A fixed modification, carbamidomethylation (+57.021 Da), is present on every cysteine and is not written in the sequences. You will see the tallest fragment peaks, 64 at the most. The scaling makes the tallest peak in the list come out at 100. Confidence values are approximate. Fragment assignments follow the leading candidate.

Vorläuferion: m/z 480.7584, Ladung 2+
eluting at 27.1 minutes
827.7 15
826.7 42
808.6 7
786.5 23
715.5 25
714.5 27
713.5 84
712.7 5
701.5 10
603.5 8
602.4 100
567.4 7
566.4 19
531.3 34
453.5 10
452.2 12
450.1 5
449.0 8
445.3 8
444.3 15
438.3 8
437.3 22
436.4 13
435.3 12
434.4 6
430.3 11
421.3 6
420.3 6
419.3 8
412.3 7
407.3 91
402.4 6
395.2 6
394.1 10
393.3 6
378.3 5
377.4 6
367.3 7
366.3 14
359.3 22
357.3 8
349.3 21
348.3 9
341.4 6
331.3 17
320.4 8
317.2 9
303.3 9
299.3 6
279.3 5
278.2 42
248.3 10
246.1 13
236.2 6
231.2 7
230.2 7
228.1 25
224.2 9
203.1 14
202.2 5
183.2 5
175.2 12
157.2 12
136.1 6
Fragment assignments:
ion	m/z
y6	602.4
y5	531.3
b3-18	228.1
y7	715.5
y8	786.5
b4	359.3
y9^2+	437.3
a4	331.3
y4	444.3
b3	246.1
b2-18	157.2
b2	175.2
b5	430.3
y3	357.3
y6 iso1	603.5
b5-18	412.3
b4-18	341.4
y1-17	136.1
a5	402.4
Rank 1: SSAIASSFGK[Label:13C(6)] - very high
Modified residues: a heavy SILAC label on K10 | Monoisotopic mass: 959.5019 Da | Precursor mass error: +0.3 ppm | Source protein: Pantothenate kinase CAB1 (CAB1, Q04430) | Position in protein: 231-240 | Protein's organism: Saccharomyces cerevisiae

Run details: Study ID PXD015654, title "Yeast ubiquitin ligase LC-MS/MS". The material is from Saccharomyces cerevisiae. Protease for the digest: trypsin. Fragment spectra were generated by CID and measured on LTQ Orbitrap Velos. Expect fragment mass errors of up to 0.5 m/z.